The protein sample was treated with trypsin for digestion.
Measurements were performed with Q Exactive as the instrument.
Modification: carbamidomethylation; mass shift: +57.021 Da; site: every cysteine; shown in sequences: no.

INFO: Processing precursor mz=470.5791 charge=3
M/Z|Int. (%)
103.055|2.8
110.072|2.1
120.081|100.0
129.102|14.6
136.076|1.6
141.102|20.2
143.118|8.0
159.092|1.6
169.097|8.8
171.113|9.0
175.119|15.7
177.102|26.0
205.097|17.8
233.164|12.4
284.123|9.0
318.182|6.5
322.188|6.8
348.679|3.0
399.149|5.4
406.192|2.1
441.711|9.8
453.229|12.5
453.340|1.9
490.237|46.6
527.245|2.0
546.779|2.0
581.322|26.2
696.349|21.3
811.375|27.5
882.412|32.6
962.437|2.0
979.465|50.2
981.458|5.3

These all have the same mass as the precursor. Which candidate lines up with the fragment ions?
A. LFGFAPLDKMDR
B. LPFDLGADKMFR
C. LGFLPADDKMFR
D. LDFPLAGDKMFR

It's C: LGFLPADDKMFR. b and y ions with a match: 3 for A, 6 for B, 15 for C and 6 for D.

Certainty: 0.99
Annotation: y1 +R at 175.12 | y2 +F at 322.19 | y3 +M at 453.23 | y4 +K at 581.32 | y5 +D at 696.35 | y5++ at 348.68 | y6 +D at 811.38 | y6++ at 406.19 | y7 +A at 882.41 | y7++ at 441.71 | y8 +P at 979.47 | y8++ at 490.24 | y9++ +L at 546.78 | b2 +LG at 171.11 | b3 +F at 318.18 | y8-NH3 at 962.44 | a2 at 143.12 | internal-PA-CO at 141.10 | internal-PA at 169.10 | internal-GF-CO at 177.10 | internal-GF at 205.10 | internal-PAD at 284.12 | internal-PADD at 399.15 | internal-PADDK at 527.25 | imm(F) at 120.08